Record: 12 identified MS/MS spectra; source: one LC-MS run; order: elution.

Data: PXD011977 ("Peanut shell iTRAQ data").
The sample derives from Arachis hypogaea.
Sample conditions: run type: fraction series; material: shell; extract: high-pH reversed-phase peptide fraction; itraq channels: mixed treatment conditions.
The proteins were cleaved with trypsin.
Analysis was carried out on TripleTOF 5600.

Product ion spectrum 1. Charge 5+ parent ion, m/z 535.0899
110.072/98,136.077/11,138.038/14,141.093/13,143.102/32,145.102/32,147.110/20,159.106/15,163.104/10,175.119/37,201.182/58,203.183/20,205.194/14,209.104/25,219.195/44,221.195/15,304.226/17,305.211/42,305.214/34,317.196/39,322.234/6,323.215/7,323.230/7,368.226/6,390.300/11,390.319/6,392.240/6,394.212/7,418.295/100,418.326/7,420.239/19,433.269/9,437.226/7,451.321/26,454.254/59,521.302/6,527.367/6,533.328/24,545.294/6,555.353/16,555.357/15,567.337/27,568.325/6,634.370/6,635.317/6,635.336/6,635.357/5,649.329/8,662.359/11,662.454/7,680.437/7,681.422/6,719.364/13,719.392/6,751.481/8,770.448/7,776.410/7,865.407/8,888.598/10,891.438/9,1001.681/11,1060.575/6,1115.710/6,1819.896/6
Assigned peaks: 110.072: imm(H), 175.119: y1, 305.214: whole tag, 317.196: y3, 390.300: a1, 418.295: b1, 437.226: y4-NH3, 454.254: y4, 527.367: a2, 545.294: b9^3, 555.357: b2, 567.337: y5
Top hit: (itraq8)-LHVDSK(itraq8)DDDGETALIHAAR (0.90)
Backbone bonds with an ion: 7 of 18; From protein: Serine/threonine-protein kinase BSK1-like TPR repeats domain-containing protein (Ahy_A06g027528, A0A445CNZ8); Order not fixed by the main ion series: V3-D9, G10-L14
Likely interfering peptide: (itraq8)-IDENDQNLARPLK(itraq8) (4+), giving 451.321: y1, 533.328: b2, 776.410: b4, 888.598: y5, 891.438: b5, 1001.681: y6

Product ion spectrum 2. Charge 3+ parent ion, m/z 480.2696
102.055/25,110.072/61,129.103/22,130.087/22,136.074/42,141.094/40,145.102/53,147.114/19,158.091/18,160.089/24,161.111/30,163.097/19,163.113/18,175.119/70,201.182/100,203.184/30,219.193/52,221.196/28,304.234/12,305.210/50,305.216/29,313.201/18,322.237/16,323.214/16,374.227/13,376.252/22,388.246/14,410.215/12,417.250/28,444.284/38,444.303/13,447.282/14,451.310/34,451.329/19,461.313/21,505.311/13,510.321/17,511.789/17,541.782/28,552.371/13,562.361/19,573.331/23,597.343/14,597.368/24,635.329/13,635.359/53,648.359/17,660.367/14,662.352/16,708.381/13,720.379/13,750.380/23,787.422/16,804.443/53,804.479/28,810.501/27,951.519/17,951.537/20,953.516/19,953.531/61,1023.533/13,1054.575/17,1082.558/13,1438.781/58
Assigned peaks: 102.055: imm(E), 158.091: y1-NH3, 175.119: y1, 305.216: whole tag, 417.250: y3, 461.313: b1, 511.789: b6^2, 562.361: a2, 573.331: b2-NH3, 635.359: y5, 750.380: y6, 787.422: b4-NH3, 804.443: b4, 951.519: b5
Top hit: (itraq8)-REVDFALER (0.99)
Backbone bonds with an ion: 6 of 8; From protein: Uncharacterized protein (Ahy_B06g079855, A0A444YGD3); Order not fixed by the main ion series: E2-V3, L7-E8

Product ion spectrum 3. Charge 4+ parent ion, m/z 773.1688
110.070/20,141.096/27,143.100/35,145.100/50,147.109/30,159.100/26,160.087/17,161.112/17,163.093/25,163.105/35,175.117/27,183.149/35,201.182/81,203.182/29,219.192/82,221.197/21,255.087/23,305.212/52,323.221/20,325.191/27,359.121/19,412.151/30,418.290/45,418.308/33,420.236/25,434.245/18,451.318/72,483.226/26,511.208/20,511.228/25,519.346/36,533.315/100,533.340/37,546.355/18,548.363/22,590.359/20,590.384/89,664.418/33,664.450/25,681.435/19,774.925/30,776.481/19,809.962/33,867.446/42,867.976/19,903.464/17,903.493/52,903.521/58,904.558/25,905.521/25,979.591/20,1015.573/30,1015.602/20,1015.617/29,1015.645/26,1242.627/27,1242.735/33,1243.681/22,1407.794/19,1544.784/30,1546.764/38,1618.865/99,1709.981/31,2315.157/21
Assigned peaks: 175.117: y1, 305.212: whole tag, 325.191: internal PLN, 359.121: internal NED, 418.290: b1, 519.346: b2, 590.384: b3, 664.450: y3, 867.446: y13^2, 903.521: b6, 979.591: y6, 1407.794: y10, 1618.865: y12
Top hit: (itraq8)-LTAPSEPLNEDPNNTNVVTDGK(itraq8)R (0.90)
Backbone bonds with an ion: 10 of 22; From protein: RRM domain-containing protein (Ahy_A09g043889, A0A445BJ68); Order not fixed by the main ion series: P4-E6, P7-E10, P12-N13, N14-V17, V18-D20, G21-K22

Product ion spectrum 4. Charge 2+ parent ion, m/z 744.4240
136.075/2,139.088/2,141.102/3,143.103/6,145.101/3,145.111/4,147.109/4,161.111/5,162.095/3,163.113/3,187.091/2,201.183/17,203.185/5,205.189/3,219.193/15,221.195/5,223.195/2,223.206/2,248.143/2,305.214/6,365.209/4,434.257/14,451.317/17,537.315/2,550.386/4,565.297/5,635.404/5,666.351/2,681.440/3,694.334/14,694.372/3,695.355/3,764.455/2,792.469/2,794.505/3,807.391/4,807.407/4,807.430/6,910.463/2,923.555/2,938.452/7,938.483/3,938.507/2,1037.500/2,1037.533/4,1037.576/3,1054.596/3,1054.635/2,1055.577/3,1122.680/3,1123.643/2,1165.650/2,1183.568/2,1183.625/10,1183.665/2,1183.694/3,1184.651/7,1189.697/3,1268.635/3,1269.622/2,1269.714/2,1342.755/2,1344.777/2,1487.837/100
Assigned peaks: 305.214: whole tag, 434.257: b1, 451.317: y1, 550.386: y2, 565.297: b2, 666.351: a3, 681.440: y3, 694.334: b3, 794.505: y4, 807.430: b4, 910.463: a5, 923.555: y5, 938.452: b5, 1037.533: b6, 1037.576: y6-NH3, 1054.596: y6, 1487.837: prec
Top hit: (itraq8)-EMEIMVK(itraq8) (0.99)
Backbone bonds with an ion: 6 of 6; Order not fixed by the main ion series: none

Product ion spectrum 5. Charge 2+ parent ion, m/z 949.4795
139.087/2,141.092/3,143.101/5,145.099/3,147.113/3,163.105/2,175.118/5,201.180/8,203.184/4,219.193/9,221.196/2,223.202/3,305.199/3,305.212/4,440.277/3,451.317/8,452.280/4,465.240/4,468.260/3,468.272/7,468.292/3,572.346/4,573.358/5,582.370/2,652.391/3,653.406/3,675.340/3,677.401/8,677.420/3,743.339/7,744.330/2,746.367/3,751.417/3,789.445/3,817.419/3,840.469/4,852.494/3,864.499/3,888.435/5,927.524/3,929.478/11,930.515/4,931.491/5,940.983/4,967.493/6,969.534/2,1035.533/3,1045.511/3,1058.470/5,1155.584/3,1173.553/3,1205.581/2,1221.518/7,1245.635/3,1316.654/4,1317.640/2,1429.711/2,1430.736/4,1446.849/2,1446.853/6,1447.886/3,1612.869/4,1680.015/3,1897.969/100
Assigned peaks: 305.212: whole tag, 451.317: y1, 465.240: b1, 677.420: y3, 743.339: b3, 840.469: y4, 969.534: y5, 1058.470: b5, 1155.584: y6, 1221.518: b6
Top hit: (itraq8)-C(cam)YDWEYPEK(itraq8) (0.90)
Backbone bonds with an ion: 6 of 8; Order not fixed by the main ion series: Y2-D3, P7-E8

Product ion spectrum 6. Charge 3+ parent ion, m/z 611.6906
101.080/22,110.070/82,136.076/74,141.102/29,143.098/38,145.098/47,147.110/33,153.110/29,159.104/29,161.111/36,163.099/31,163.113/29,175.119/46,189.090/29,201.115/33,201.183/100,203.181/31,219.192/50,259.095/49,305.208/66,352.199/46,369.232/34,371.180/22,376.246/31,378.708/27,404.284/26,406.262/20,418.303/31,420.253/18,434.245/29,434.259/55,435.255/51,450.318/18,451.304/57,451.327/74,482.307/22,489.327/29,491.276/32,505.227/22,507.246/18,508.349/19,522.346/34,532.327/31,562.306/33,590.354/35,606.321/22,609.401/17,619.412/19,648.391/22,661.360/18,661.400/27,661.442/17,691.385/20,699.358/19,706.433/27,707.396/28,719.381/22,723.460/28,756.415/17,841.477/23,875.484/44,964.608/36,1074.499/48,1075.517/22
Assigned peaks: 110.070: imm(H), 175.119: y1, 352.199: y3-NH3, 369.232: y3, 378.708: b4^2, 406.262: a1, 434.259: b1, 482.307: y4, 562.306: b2, 706.433: y6-NH3, 723.460: y6, 964.608: y8
Top hit: (itraq8)-EQHGLLQQILPPR (0.99)
Backbone bonds with an ion: 8 of 12; Order not fixed by the main ion series: H3-G4, L6-Q7, Q8-I9

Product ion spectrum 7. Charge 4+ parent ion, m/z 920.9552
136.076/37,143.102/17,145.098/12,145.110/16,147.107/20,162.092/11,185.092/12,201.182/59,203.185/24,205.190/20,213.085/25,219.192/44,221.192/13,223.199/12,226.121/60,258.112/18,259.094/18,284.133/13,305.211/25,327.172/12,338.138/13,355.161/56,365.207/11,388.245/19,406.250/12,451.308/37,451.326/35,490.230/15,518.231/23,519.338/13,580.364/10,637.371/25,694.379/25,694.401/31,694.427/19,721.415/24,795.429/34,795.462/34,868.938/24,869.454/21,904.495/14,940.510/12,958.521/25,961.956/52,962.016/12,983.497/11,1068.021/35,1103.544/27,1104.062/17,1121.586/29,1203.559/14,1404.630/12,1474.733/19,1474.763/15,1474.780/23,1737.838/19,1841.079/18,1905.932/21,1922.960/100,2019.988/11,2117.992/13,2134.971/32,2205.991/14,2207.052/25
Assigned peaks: 136.076: imm(Y), 355.161: internal PQE, 451.326: y1, 518.231: internal PQEY, 519.338: b2, 580.364: y2, 637.371: y3, 694.401: y4, 721.415: b4, 795.462: y5, 868.938: b13^2, 940.510: y6-H2O, 958.521: y6, 961.956: b15^2, 1068.021: b17^2, 1103.544: b18^2, 1121.586: y7, 1474.780: b11, 1905.932: b15-NH3, 1922.960: b15, 2019.988: b16, 2117.992: b17-NH3, 2207.052: y17
Top hit: (itraq8)-TLSDLNRPSADFDADPDAPQEYYTGGEK(itraq8) (0.99)
Backbone bonds with an ion: 15 of 27; From protein: Uncharacterized protein (Ahy_A04g021170, A0A445DJL5); Order not fixed by the main ion series: T1-L2, S3-D4, L5-D11, F12-D13, A14-D15, P19-E21

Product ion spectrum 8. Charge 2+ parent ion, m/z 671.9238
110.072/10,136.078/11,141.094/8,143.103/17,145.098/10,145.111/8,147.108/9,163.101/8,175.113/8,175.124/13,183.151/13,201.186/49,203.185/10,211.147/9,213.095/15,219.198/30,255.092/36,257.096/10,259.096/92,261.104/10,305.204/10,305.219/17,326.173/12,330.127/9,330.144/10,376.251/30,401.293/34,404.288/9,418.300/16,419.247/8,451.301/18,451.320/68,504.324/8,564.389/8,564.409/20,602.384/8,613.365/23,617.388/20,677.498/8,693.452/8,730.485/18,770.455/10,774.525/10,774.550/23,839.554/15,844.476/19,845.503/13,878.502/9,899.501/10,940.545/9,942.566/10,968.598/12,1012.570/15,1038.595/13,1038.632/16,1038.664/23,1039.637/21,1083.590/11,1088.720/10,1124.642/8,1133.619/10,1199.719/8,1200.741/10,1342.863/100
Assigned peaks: 175.124: y1, 376.251: b1, 401.293: y3, 613.365: y5, 617.388: b3, 730.485: b4, 839.554: y7, 942.566: b6, 1038.632: b7-NH3
Top hit: (itraq8)-AQLIPDIIR (0.90)
Backbone bonds with an ion: 6 of 8; Order not fixed by the main ion series: P5-D6

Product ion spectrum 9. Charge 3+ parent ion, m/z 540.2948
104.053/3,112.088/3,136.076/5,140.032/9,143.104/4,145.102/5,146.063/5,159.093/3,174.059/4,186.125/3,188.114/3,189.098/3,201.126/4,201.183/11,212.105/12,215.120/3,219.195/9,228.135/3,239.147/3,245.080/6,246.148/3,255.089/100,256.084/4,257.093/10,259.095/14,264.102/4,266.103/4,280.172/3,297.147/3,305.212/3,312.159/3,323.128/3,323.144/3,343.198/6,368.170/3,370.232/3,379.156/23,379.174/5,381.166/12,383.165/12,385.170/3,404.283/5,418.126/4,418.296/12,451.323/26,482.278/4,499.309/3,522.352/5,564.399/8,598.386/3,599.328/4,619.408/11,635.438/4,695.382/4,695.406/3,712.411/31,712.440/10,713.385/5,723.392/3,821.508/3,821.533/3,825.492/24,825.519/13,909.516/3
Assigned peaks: 104.053: imm(M), 146.063: a1, 174.059: b1, 305.212: whole tag, 418.126: b3, 451.323: y1, 564.399: y2, 635.438: y3
Top hit: (ac)-MEDIEPNLAIK(itraq8) (0.90)
Backbone bonds with an ion: 5 of 10; Order not fixed by the main ion series: E2-D3, I4-L8

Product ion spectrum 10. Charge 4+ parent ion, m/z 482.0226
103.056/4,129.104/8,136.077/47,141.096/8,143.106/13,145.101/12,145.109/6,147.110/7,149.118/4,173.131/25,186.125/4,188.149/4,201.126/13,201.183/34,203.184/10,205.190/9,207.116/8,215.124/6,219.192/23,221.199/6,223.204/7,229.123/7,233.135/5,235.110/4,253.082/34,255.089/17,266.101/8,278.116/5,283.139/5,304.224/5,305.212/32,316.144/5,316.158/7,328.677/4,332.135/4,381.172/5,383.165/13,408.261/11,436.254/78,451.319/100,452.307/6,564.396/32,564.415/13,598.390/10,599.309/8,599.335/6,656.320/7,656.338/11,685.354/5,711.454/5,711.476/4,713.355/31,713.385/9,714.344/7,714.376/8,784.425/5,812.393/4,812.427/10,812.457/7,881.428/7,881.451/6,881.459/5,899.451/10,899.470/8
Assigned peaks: 136.077: imm(Y), 305.212: whole tag, 408.261: a1, 436.254: b1, 451.319: y1, 564.396: y2, 599.309: b2, 656.338: b3, 711.476: y3, 713.355: b4, 812.427: b5, 881.451: b6-H2O, 899.451: b6
Top hit: (itraq8)-MYGGVSLDSFLK(itraq8) (0.99)
Backbone bonds with an ion: 9 of 11; Order not fixed by the main ion series: L7-S9

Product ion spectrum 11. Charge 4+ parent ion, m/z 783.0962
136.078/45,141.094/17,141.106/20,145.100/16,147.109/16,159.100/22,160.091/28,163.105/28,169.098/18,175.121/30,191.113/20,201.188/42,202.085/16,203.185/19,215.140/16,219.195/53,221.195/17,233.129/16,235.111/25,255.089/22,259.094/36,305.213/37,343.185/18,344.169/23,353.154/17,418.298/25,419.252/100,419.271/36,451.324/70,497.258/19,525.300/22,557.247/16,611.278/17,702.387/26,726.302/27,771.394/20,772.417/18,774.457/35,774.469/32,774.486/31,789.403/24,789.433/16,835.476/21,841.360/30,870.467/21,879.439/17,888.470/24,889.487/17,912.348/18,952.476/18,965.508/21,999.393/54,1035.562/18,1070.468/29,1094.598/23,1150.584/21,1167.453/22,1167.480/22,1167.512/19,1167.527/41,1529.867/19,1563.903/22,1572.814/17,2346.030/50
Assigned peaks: 175.121: y1, 305.213: whole tag, 419.252: b1, 611.278: y5, 726.302: y6, 771.394: b5-H2O, 789.403: b5, 870.467: b6-H2O, 888.470: b6, 999.393: y9, 1035.562: b7, 1150.584: b8, 1167.480: y11
Top hit: (itraq8)-NPADSVFDFSNDDSFPASADDDSSFR (0.90)
Backbone bonds with an ion: 10 of 25; From protein: Eukaryotic translation initiation factor 3 subunit D (Ahy_A10g051089, A0A444WYH7); Order not fixed by the main ion series: P2-S5, F9-F15, P16-A17, S18-D20, D22-F25

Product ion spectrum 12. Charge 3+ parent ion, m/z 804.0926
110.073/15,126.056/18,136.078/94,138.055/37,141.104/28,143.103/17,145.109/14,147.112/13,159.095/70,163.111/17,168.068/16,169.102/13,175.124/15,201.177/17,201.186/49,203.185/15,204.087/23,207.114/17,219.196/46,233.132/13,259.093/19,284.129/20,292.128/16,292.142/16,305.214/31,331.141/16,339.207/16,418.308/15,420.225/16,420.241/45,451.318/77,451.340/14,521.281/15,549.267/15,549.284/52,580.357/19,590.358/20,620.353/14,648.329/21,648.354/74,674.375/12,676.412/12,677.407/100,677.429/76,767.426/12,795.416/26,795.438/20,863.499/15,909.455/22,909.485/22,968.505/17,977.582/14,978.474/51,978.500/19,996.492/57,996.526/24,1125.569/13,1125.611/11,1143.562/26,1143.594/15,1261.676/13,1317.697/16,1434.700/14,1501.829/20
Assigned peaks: 136.078: imm(Y), 159.095: imm(W), 292.128: internal YQ, 305.214: whole tag, 339.207: y3^2, 420.241: b1, 451.318: y1, 521.281: a2, 549.284: b2, 580.357: y2, 620.353: a3, 648.354: b3, 677.407: y3, 767.426: a4, 795.416: b4, 863.499: y4, 909.455: b5, 968.505: a6, 978.474: b6-H2O, 996.492: b6, 1125.569: b7-H2O, 1143.562: b7, 1434.700: b9, 1501.829: y9
Top hit: (itraq8)-DEVFNSFYQLWPEK(itraq8) (0.99)
Backbone bonds with an ion: 12 of 13; Order not fixed by the main ion series: Y8-Q9